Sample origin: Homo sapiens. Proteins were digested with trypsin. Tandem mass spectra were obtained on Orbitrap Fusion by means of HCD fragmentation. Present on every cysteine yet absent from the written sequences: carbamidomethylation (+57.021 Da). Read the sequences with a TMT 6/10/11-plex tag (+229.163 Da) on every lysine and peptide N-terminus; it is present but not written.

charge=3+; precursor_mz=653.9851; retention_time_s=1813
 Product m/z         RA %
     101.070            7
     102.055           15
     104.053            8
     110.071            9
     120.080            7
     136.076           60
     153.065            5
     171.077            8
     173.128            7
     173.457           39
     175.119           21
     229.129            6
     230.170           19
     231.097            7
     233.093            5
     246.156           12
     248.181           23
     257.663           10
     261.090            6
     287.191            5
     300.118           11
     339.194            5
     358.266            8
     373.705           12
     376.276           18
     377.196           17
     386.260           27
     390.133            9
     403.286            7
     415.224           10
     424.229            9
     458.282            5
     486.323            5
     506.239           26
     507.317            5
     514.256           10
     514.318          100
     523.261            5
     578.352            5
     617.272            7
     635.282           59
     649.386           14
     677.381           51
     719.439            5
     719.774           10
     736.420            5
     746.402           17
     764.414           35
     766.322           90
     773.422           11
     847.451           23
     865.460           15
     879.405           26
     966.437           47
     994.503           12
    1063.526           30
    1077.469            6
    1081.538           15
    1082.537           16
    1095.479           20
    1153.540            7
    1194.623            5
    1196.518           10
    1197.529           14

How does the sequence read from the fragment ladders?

The precursor at m/z 653.9851 with charge 3+ has a neutral mass of 1958.933 Da.

The y series goes from the C-terminus, and its starting value is water plus a proton (19.018):
y1 175.119: +156.101 = R
y2 246.156: +71.037 = A
y3 377.196: +131.040 = M
y4 506.239: +129.043 = E
y5 635.282: +129.043 = E
y6 766.322: +131.040 = M
y7 879.405: +113.083 = L/I
y8 966.437: +87.032 = S
y9 1095.479: +129.042 = E
y10 1196.518: +101.039 = T
The whole peptide (MH+) lies 763.42 above the last y ion, matching a gap, left open

b series, N-terminal residue first, counted from a proton (1.007):
b1 287.191: +286.184 = G with the terminal +229.16
b2 386.260: +99.069 = V
b3 514.318: +128.058 = Q
b4 677.381: +163.063 = Y
b5 764.414: +87.033 = S
b6 865.460: +101.046 = T
b7 994.503: +129.043 = E
b8 1081.538: +87.035 = S
b9 1194.623: +113.085 = L/I

The match is GVQYSTESLMEEMAR (calculated mass 1958.928 Da). The mass differences alone cannot distinguish L from I.

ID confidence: near certain, 99%
Identified fragments:
* 514.318 = b(3)
* 766.322 = y(6)
* 136.076 = immonium Y
* 635.282 = y(5)
* 677.381 = b(4)
* 966.437 = y(8)
* 764.414 = b(5)
* 1063.526 = b(8)-H2O
* 386.260 = b(2)
* 506.239 = y(4)
* 879.405 = y(7)
* 847.451 = b(6)-H2O
* 175.119 = y(1)
* 1095.479 = y(9)
* 230.170 = cleaved tag
* 377.196 = y(3)
* 746.402 = b(5)-H2O
* 1082.537 = b(8) 13C
* 1081.538 = b(8)
* 102.055 = immonium E
* 865.460 = b(6)
* 649.386 = a(4)
* 1197.529 = y(10) 13C
* 994.503 = b(7)
* 246.156 = y(2)
* 1196.518 = y(10)
* 390.133 = internal MEE
* 358.266 = a(2)
* 104.053 = immonium M
* 231.097 = internal TE
* 101.070 = immonium Q
* 617.272 = y(5)-H2O
* 261.090 = internal ME
* 229.129 = y(2)-NH3
* 1077.469 = y(9)-H2O
* 486.323 = a(3)
* 1194.623 = b(9)
* 736.420 = a(5)
* 287.191 = b(1)
* 233.093 = internal ME-CO